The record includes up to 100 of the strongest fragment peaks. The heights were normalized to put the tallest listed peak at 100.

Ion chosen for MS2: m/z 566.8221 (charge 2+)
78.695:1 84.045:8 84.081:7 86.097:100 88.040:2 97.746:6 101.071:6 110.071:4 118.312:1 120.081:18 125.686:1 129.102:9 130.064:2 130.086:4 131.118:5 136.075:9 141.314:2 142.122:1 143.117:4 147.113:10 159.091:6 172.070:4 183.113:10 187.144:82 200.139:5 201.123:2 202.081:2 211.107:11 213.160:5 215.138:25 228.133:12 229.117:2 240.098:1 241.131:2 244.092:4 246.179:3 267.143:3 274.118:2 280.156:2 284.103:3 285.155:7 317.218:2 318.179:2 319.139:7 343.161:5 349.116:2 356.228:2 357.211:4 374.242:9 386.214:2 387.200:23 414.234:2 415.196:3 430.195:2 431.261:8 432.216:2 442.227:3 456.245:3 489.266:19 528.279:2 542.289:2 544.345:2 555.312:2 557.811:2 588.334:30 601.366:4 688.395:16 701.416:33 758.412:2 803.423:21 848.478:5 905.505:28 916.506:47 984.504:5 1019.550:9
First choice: LNGFLVDQVK (prob. 75%); or INGFLVDQVK (prob. 25%)
The I/L forms fit the peaks equally well.
Precursor neutral mass: 1131.630 Da
Peak identities, taking the likeliest candidate: 84.05 (imm. Q-NH3), 84.08 (imm. K-NH3), 86.10 (imm. L/I), 88.04 (imm. D), 101.07 (imm. Q), 120.08 (imm. F), 129.10 (y1-H2O), 130.09 (y1-NH3), 147.11 (y1), 172.07 (NG internal), 200.14 (a2), 211.11 (b2-NH3), 213.16 (LV internal), 228.13 (b2), 244.09 (DQ internal), 246.18 (y2), 267.14 (b3-H2O), 285.16 (b3), 318.18 (GFL internal), 319.14 (NGF internal), 343.16 (VDQ internal), 356.23 (y3-H2O), 357.21 (y3-NH3), 374.24 (y3), 415.20 (b4-NH3), 432.22 (b4), 442.23 (VDQV internal), 456.25 (LVDQ internal), 489.27 (y4), 528.28 (b5-NH3), 557.81 (precursor-H2O++), 588.33 (y5), 701.42 (y6), 848.48 (y7), 905.51 (y8), 1019.55 (y9)

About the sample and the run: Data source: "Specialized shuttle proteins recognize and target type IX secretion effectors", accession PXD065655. The material is from Flavobacterium johnsoniae. Conditions of this sample: strain: CJ1827 (streptomycin-resistant derivative of ATCC 17061); material: cell lysate; medium: Casitone Yeast Extract (CYE); extract: anti-GFP co-immunoprecipitation after DSSO cross-linking. Digest: trypsin. The instrument used was Q Exactive Plus. Multiply charged fragments may be listed at their singly charged m/z, since the data were charge-deconvoluted.